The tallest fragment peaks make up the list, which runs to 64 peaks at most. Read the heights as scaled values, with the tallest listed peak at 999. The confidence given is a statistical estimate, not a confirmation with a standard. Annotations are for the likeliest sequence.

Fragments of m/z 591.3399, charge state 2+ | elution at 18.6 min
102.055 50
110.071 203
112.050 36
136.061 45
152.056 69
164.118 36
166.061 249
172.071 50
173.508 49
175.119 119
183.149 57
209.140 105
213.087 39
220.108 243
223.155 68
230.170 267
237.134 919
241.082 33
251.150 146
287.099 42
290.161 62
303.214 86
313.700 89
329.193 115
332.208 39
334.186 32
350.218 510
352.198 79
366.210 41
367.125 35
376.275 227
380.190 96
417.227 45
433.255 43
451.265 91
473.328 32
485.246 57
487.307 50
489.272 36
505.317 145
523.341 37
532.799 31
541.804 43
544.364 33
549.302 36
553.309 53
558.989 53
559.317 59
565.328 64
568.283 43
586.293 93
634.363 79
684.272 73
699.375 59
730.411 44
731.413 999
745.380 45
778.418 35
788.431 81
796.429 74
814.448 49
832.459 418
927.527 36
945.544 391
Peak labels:
m/z 376.275: y(1) +K(tmt)
m/z 505.317: y(2) +E
m/z 634.363: y(3) +E
m/z 731.413: y(4) +P
m/z 366.210: y(4)^2+
m/z 832.459: y(5) +T
m/z 945.544: y(6) +L
m/z 541.804: y(7)^2+ +H
m/z 237.134: b(2) +VH
m/z 350.218: b(3) +L
m/z 451.265: b(4) +T
m/z 487.307: y(2)-H2O
m/z 814.448: y(5)-H2O
m/z 927.527: y(6)-H2O
m/z 532.799: y(7)-H2O^2+
m/z 332.208: b(3)-H2O
m/z 433.255: b(4)-H2O
m/z 209.140: a(2)
m/z 223.155: internal HL-CO
m/z 251.150: internal HL
m/z 334.186: internal HLT-H2O
m/z 352.198: internal HLT
m/z 102.055: imm E
m/z 110.071: imm H
m/z 230.170: cleaved tag
Proposed peptide: VHLTPEEK(tmt)
Reliability: 0.99
Modified residues: a TMT 6/10/11-plex tag on K8
Elemental formula: C50[13C]4H89N12[15N]O16
Calculated mass: 1180.6655 Da
Precursor mass error: -0.2 ppm
Intensity explained: 66%
Bonds covered: 7 of 7
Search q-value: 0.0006

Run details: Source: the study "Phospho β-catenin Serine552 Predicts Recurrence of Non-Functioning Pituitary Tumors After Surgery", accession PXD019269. Sample: Homo sapiens. The sample: material: pituitary tumour tissue; clinical group: non-functioning pituitary tumour; extract: TiO2 phosphopeptide enrichment; tmt channels: non-invasive/non-recurrent (126), invasive (127, 129), recurrent (130); fraction: bRPLC fraction 11. Enzymatic digestion was performed using trypsin. MS2 spectra: HCD, acquired on LTQ Orbitrap.